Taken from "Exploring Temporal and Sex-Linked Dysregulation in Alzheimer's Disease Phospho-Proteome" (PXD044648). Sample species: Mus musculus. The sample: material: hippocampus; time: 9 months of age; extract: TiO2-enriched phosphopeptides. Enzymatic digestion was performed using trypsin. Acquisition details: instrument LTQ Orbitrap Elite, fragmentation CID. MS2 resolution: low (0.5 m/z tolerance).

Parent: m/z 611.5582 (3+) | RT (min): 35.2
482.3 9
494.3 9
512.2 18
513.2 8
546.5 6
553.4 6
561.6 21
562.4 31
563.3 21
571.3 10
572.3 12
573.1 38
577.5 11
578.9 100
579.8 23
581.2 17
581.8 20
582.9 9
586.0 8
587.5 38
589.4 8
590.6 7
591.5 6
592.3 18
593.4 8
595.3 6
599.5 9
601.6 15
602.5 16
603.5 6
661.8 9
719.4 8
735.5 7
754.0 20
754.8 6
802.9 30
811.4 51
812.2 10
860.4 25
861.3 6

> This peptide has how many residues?
Peptide length = 15 residues.

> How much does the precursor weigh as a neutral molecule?
That works out to 1831.653 Da: (m/z − 1.00728) × 3.

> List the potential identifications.
IDS[Phospho]DDDEEKEGDEEK
Confidence: 99%
Runners-up: nothing close

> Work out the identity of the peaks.
ion	m/z
precursor-H3PO4+++	578.9
y14-H3PO4++	811.4
y13++	802.9
y14++	860.4
y13-H3PO4++	754.0
y11++	661.8
y8++	482.3
y12++	719.4
y10-H2O++	595.3

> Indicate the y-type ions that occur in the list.
y8, y11, y12, y13 and y14.

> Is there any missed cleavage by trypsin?
The sequence shows 1: after K9.